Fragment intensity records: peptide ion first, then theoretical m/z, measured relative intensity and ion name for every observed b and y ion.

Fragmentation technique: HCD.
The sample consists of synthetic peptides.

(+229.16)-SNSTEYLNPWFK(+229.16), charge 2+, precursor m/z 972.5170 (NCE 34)
(317.202 m/z, 24) [b1] (376.276 m/z, 89) [y1] (431.245 m/z, 20) [b2] (518.277 m/z, 17) [b3]
(523.344 m/z, 62) [y2] (619.325 m/z, 16) [b4] (709.423 m/z, 11) [y3] (748.367 m/z, 53) [b5]
(806.476 m/z, 100) [y4] (911.431 m/z, 43) [b6] (920.519 m/z, 29) [y5] (1024.515 m/z, 32) [b7]
(1033.603 m/z, 9) [y6] (1138.558 m/z, 52) [b8] (1196.667 m/z, 8) [y7] (1235.611 m/z, 2) [b9]
(1325.709 m/z, 3) [y8] (1421.690 m/z, 3) [b10] (1426.757 m/z, 2) [y9] (1568.758 m/z, 1) [b11]

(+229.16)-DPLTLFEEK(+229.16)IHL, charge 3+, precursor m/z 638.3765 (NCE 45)
(269.161 m/z, 44) [y2] (345.197 m/z, 100) [b1] (442.250 m/z, 32) [b2] (555.334 m/z, 45) [b3]
(656.382 m/z, 50) [b4] (736.440 m/z, 4) [y10^2+] (766.442 m/z, 19) [b9^2+] (769.466 m/z, 25) [b5]
(868.545 m/z, 4) [y5] (916.534 m/z, 6) [b6] (997.588 m/z, 4) [y6] (1045.577 m/z, 8) [b7]
(1174.619 m/z, 4) [b8]

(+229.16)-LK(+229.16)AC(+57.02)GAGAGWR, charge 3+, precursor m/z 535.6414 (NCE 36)
(175.119 m/z, 51) [y1] (343.254 m/z, 16) [b1] (350.760 m/z, 18) [b2^2+] (361.198 m/z, 3) [y2]
(386.278 m/z, 13) [b3^2+] (418.220 m/z, 4) [y3] (466.294 m/z, 18) [b4^2+] (489.257 m/z, 3) [y4]
(494.804 m/z, 14) [b5^2+] (530.323 m/z, 26) [b6^2+] (546.278 m/z, 12) [y5] (558.834 m/z, 53) [b7^2+]
(594.352 m/z, 47) [b8^2+] (617.315 m/z, 7) [y6] (622.863 m/z, 100) [b9^2+] (631.835 m/z, 37) [y10^2+]
(674.337 m/z, 22) [y7] (700.512 m/z, 2) [b2] (715.903 m/z, 21) [b10^2+] (771.549 m/z, 1) [b3]
(834.368 m/z, 17) [y8] (905.405 m/z, 21) [y9] (1244.719 m/z, 7) [b9] (1262.663 m/z, 1) [y10]

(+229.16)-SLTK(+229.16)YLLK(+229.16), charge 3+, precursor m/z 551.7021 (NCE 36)
(317.202 m/z, 53) [b1] (376.276 m/z, 100) [y1] (430.286 m/z, 28) [b2] (444.800 m/z, 51) [b4^2+]
(489.360 m/z, 77) [y2] (526.331 m/z, 79) [b5^2+] (531.334 m/z, 19) [b3] (561.886 m/z, 22) [y5^2+]
(582.873 m/z, 87) [b6^2+] (602.444 m/z, 48) [y3] (612.410 m/z, 44) [y6^2+] (639.415 m/z, 54) [b7^2+]
(668.952 m/z, 41) [y7^2+] (765.507 m/z, 42) [y4] (888.592 m/z, 3) [b4] (1051.655 m/z, 6) [b5]
(1164.739 m/z, 6) [b6] (1277.823 m/z, 4) [b7]

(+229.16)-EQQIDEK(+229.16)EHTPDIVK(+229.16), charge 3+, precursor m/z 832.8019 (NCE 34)
(359.213 m/z, 47) [b1] (376.276 m/z, 91) [y1] (475.344 m/z, 38) [y2] (487.271 m/z, 28) [b2]
(588.428 m/z, 57) [y3] (615.330 m/z, 45) [b3] (665.374 m/z, 14) [b7^2+] (703.455 m/z, 11) [y4]
(728.414 m/z, 18) [b4] (729.896 m/z, 24) [b8^2+] (798.425 m/z, 25) [b9^2+] (800.508 m/z, 100) [y5]
(843.441 m/z, 68) [b5] (848.949 m/z, 7) [b10^2+] (901.556 m/z, 18) [y6] (954.989 m/z, 18) [b12^2+]
(972.484 m/z, 24) [b6] (1038.615 m/z, 10) [y7] (1061.065 m/z, 4) [b14^2+] (1167.657 m/z, 5) [y8]
(1458.784 m/z, 7) [b8]

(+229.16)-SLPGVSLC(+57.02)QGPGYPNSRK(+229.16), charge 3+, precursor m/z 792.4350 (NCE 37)
(310.208 m/z, 4) [y3^2+] (317.202 m/z, 100) [b1] (376.276 m/z, 27) [y1] (415.756 m/z, 19) [y5^2+]
(430.286 m/z, 98) [b2] (497.288 m/z, 4) [y6^2+] (527.339 m/z, 4) [b3] (532.377 m/z, 2) [y2]
(574.325 m/z, 31) [y8^2+] (584.361 m/z, 24) [b4] (602.835 m/z, 22) [y9^2+] (619.409 m/z, 3) [y3]
(666.865 m/z, 10) [y10^2+] (683.429 m/z, 33) [b5] (733.452 m/z, 2) [y4] (746.880 m/z, 19) [y11^2+]
(770.461 m/z, 39) [b6] (803.422 m/z, 9) [y12^2+] (830.505 m/z, 41) [y5] (846.938 m/z, 16) [y13^2+]
(883.545 m/z, 18) [b7] (896.472 m/z, 5) [y14^2+] (924.983 m/z, 7) [y15^2+] (973.509 m/z, 70) [y16^2+]
(993.568 m/z, 5) [y6] (1000.515 m/z, 2) [b17^2+] (1030.051 m/z, 7) [y17^2+] (1043.576 m/z, 9) [b8]
(1050.589 m/z, 5) [y7] (1147.642 m/z, 19) [y8] (1171.634 m/z, 6) [b9] (1204.664 m/z, 21) [y9]
(1228.656 m/z, 6) [b10] (1332.722 m/z, 8) [y10] (1492.753 m/z, 6) [y11] (1545.793 m/z, 2) [b13]
(1605.837 m/z, 2) [y12] (1692.869 m/z, 3) [y13]

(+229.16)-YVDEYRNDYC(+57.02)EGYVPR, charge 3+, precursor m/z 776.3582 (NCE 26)
(175.119 m/z, 9) [y1] (272.172 m/z, 14) [y2] (371.240 m/z, 2) [y3] (393.234 m/z, 6) [b1]
(492.302 m/z, 4) [b2] (528.272 m/z, 6) [b6^2+] (585.293 m/z, 2) [b7^2+] (591.325 m/z, 17) [y5]
(607.329 m/z, 42) [b3] (642.807 m/z, 66) [b8^2+] (720.367 m/z, 5) [y6] (724.338 m/z, 3) [b9^2+]
(736.371 m/z, 52) [b4] (796.352 m/z, 100) [y12^2+] (860.873 m/z, 67) [y13^2+] (868.875 m/z, 21) [b11^2+]
(880.398 m/z, 6) [y7] (897.386 m/z, 8) [b12^2+] (899.435 m/z, 5) [b5] (918.386 m/z, 4) [y14^2+]
(967.921 m/z, 9) [y15^2+] (978.917 m/z, 26) [b13^2+] (1028.451 m/z, 25) [b14^2+] (1043.462 m/z, 30) [y8]
(1076.978 m/z, 6) [b15^2+] (1272.531 m/z, 3) [y10]

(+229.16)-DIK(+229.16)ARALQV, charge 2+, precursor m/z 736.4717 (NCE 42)
(246.145 m/z, 5) [y2] (345.197 m/z, 100) [b1] (443.792 m/z, 9) [b4^2+] (458.281 m/z, 21) [b2]
(507.835 m/z, 12) [y7^2+] (521.842 m/z, 44) [b5^2+] (557.361 m/z, 16) [b6^2+] (564.377 m/z, 82) [y8^2+]
(586.367 m/z, 15) [y5] (613.903 m/z, 34) [b7^2+] (657.404 m/z, 33) [y6] (677.932 m/z, 32) [b8^2+]
(815.539 m/z, 13) [b3] (886.576 m/z, 10) [b4] (1014.662 m/z, 16) [y7] (1127.746 m/z, 48) [y8]

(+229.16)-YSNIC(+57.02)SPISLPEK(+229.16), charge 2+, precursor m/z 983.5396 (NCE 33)
(376.276 m/z, 29) [y1] (393.234 m/z, 18) [b1] (480.266 m/z, 10) [b2] (505.318 m/z, 3) [y2]
(594.308 m/z, 25) [b3] (602.371 m/z, 100) [y3] (707.393 m/z, 18) [b4] (715.455 m/z, 12) [y4]
(802.487 m/z, 17) [y5] (867.423 m/z, 15) [b5] (915.571 m/z, 1) [y6] (954.455 m/z, 19) [b6]
(1012.624 m/z, 14) [y7] (1099.656 m/z, 6) [y8] (1164.592 m/z, 5) [b8] (1251.624 m/z, 7) [b9]
(1259.687 m/z, 4) [y9] (1364.708 m/z, 5) [b10]

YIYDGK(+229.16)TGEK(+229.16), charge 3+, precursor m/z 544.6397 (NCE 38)
(277.155 m/z, 11) [b2] (376.276 m/z, 37) [y1] (505.318 m/z, 6) [y2] (510.826 m/z, 5) [y5^2+]
(539.337 m/z, 60) [y6^2+] (562.340 m/z, 12) [y3] (596.851 m/z, 36) [y7^2+] (663.387 m/z, 11) [y4]
(678.382 m/z, 100) [y8^2+] (734.924 m/z, 7) [y9^2+]

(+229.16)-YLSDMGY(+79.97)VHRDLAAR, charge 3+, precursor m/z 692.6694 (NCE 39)
(175.119 m/z, 100) [y1] (246.156 m/z, 10) [y2] (317.193 m/z, 16) [y3] (351.206 m/z, 12) [y6^2+]
(393.234 m/z, 36) [b1] (419.736 m/z, 18) [y7^2+] (430.277 m/z, 71) [y4] (469.270 m/z, 9) [y8^2+]
(506.318 m/z, 17) [b2] (545.304 m/z, 30) [y5] (590.785 m/z, 2) [y9^2+] (593.350 m/z, 13) [b3]
(619.296 m/z, 6) [y10^2+] (684.816 m/z, 53) [y11^2+] (708.377 m/z, 75) [b4] (766.352 m/z, 7) [b10^2+]
(785.845 m/z, 8) [y13^2+] (823.865 m/z, 20) [b11^2+] (838.464 m/z, 5) [y7] (839.417 m/z, 7) [b5]
(842.387 m/z, 9) [y14^2+] (880.407 m/z, 6) [b12^2+] (896.439 m/z, 20) [b6] (915.926 m/z, 9) [b13^2+]
(951.445 m/z, 6) [b14^2+] (1139.468 m/z, 8) [b7]

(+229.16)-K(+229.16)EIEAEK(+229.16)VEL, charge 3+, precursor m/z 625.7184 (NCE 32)
(294.218 m/z, 18) [b1^2+] (358.739 m/z, 94) [b2^2+] (359.239 m/z, 24) [y4^2+] (415.281 m/z, 67) [b3^2+]
(479.802 m/z, 100) [b4^2+] (515.321 m/z, 39) [b5^2+] (579.842 m/z, 52) [b6^2+] (580.342 m/z, 24) [y8^2+]
(587.428 m/z, 6) [b1] (716.471 m/z, 9) [b2] (717.471 m/z, 24) [y4] (758.471 m/z, 15) [b7^2+]
(808.005 m/z, 9) [b8^2+] (917.551 m/z, 30) [y6] (1046.593 m/z, 21) [y7] (1159.677 m/z, 15) [y8]
(1288.720 m/z, 6) [y9]

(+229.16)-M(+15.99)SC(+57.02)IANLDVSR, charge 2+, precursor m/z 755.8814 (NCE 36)
(175.119 m/z, 33) [y1] (262.151 m/z, 8) [y2] (361.219 m/z, 100) [y3] (377.206 m/z, 8) [b1]
(476.246 m/z, 5) [y4] (624.268 m/z, 5) [b3] (703.373 m/z, 8) [y6] (737.352 m/z, 8) [b4]
(774.410 m/z, 15) [y7] (808.389 m/z, 8) [b5] (887.495 m/z, 10) [y8] (922.432 m/z, 8) [b6]
(1035.516 m/z, 5) [b7] (1047.525 m/z, 23) [y9] (1134.557 m/z, 33) [y10] (1150.543 m/z, 10) [b8]

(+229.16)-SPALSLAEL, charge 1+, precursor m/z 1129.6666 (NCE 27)
(317.202 m/z, 49) [b1] (332.182 m/z, 1) [y3] (414.255 m/z, 1) [b2] (485.292 m/z, 33) [b3]
(532.298 m/z, 2) [y5] (598.376 m/z, 77) [b4] (645.382 m/z, 1) [y6] (685.408 m/z, 67) [b5]
(798.492 m/z, 82) [b6] (813.472 m/z, 54) [y8] (869.529 m/z, 95) [b7] (998.572 m/z, 100) [b8]